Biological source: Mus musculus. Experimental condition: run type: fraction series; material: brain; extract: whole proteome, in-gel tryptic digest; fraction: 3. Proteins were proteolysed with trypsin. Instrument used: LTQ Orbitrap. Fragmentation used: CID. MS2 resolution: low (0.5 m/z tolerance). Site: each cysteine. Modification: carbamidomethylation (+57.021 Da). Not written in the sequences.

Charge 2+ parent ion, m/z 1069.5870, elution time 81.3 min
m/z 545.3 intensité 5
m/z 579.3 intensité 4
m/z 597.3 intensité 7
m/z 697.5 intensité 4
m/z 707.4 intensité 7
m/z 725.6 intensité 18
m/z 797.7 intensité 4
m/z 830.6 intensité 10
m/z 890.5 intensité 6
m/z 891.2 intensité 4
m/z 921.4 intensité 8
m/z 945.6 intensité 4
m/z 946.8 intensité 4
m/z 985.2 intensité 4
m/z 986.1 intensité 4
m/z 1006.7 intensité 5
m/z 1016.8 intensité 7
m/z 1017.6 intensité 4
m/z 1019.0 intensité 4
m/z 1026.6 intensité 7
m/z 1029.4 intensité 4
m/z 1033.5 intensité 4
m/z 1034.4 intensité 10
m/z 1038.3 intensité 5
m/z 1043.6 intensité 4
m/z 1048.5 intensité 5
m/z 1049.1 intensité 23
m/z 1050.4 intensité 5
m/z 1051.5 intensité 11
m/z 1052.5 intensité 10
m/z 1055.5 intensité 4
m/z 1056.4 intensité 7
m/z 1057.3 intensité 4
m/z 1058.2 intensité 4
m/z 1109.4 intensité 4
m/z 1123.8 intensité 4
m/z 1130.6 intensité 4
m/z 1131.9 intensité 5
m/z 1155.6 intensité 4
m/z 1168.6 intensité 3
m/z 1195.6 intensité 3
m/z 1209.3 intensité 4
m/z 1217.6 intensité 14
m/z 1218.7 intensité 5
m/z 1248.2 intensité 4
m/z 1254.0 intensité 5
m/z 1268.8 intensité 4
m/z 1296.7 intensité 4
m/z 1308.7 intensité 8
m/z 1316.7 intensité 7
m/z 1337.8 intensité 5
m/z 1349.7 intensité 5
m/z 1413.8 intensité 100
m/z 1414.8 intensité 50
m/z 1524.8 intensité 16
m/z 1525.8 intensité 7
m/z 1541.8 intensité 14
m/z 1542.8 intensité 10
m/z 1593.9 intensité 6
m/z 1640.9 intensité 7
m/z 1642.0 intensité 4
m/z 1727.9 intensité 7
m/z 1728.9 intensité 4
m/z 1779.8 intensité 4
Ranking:
1. LPSLSVQPVSNADWVWLVK: 99%
Error: +1.1 ppm | Intensity explained: 58% | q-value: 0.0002 | From protein: Brefeldin A-inhibited guanine nucleotide-exchange protein 3 (Arfgef3, Q3UGY8) | Precursor neutral mass: 2137.159 Da | Residues whose order the peaks leave open: L1-L4, N11-A12, W14-V15, L17-K19
Peak annotations: y4 545.3 | b6-H2O 579.3 | a7 697.5 | b7 725.6 | y6 830.6 | y7 945.6 | y9 1130.6 | y10 1217.6 | y10 isotope 1218.7 | b13 1308.7 | y11 1316.7 | y12 1413.8 | y12 isotope 1414.8 | y13-NH3 1524.8 | y13-NH3 isotope 1525.8 | y13 1541.8 | y13 isotope 1542.8 | b15 1593.9 | y14 1640.9 | y14 isotope 1642.0 | y15 1727.9 | y15 isotope 1728.9 | b16 1779.8